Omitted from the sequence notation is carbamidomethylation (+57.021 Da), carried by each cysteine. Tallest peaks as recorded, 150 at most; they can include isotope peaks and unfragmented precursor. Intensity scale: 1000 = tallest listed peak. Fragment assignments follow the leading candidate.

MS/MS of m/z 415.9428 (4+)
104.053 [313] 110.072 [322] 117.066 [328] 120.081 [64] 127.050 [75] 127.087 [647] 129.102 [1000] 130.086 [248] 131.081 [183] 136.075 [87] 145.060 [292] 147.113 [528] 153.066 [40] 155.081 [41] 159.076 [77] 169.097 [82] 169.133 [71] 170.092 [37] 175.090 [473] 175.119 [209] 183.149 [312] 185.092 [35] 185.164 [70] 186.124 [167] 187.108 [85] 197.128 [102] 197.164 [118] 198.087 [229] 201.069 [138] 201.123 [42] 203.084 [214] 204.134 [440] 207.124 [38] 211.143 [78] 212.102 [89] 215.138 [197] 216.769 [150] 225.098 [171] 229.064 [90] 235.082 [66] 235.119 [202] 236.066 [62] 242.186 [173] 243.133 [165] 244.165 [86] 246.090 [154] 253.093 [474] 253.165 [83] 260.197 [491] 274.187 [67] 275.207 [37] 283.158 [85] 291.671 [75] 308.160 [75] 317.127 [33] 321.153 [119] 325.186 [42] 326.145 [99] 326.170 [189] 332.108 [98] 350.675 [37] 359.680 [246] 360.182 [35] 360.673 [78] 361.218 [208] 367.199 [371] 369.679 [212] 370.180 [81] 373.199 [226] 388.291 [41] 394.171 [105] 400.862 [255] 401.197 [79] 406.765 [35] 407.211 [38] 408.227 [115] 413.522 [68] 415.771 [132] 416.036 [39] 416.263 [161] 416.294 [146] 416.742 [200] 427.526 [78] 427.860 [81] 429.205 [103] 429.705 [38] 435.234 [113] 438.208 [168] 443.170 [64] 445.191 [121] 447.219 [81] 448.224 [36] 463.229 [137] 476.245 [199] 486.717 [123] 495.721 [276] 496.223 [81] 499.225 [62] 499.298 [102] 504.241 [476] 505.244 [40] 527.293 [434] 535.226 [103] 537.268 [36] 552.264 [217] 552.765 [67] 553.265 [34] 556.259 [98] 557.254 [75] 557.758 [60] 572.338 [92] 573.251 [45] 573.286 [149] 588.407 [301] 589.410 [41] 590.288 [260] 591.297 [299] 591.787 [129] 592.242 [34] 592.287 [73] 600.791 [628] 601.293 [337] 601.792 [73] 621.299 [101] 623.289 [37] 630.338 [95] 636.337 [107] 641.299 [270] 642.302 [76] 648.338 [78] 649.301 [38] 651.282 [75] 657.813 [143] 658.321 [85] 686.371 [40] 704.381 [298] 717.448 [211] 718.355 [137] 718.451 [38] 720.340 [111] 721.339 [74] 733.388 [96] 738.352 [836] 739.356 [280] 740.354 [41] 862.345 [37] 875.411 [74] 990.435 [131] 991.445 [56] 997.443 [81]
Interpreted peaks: 147.113 is y1, 204.134 is y2, 447.219 is y5, 504.241 is y6, 641.299 is y7, 321.153 is y7++, 738.352 is y8, 369.679 is y8++, 875.411 is y9, 438.208 is y9++, 990.435 is y10, 495.721 is y10++, 552.264 is y11++, 600.791 is y12++, 400.862 is y12+++, 657.813 is y13++, 145.060 is b2, 129.102 is y1-H2O, 130.086 is y1-NH3, 186.124 is y2-H2O, 187.108 is y2-NH3, 429.205 is y5-H2O, 623.289 is y7-H2O, 720.340 is y8-H2O, 360.673 is y8-H2O++, 486.717 is y10-H2O++, 591.787 is y12-H2O++, 649.301 is y13-NH3++, 127.050 is b2-H2O, 198.087 is b3-H2O, 443.170 is b5-H2O, 117.066 is a2, 317.127 is AMN internal, 325.186 is NPI internal, 326.170 is PID internal, 463.229 is PIDH internal, 535.226 is PHGGGE internal, 104.053 is imm M, 110.072 is imm H, 370.180 is y8++ 13C, 401.197 is y12+++ 13C, 448.224 is y5 13C, 496.223 is y10++ 13C, 505.244 is y6 13C, 552.765 is y11++ 13C, 553.265 is y11++ 13C2, 592.287 is y12-H2O++ 13C, 601.293 is y12++ 13C, 601.792 is y12++ 13C2, 642.302 is y7 13C, 658.321 is y13++ 13C, 721.339 is y8-H2O 13C, 739.356 is y8 13C, 740.354 is y8 13C2, 991.445 is y10 13C
What it could be: {"GSAMNPIDHPHGGGEGK": "99%"}
Mods: none
Calculated mass: 1659.7424 Da
Precursor mass error: -0.2 ppm
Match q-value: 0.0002
Observed mass: 1659.742 Da

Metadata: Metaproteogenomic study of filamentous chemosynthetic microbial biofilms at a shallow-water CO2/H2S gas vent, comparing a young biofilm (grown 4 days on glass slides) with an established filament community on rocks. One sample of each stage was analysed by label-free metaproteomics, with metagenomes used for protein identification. Experimental condition: organism: microbial mat metagenome (Epsilon- and Gammaproteobacteria); material: filamentous microbial biofilm; setting: shallow-water marine gas vent, about 3 m depth; extract: total protein, Laemmli buffer and urea, in-gel trypsin digest; method: label-free nanoLC-MS/MS, C18, Q Exactive HF, data-dependent acquisition. Protease: trypsin.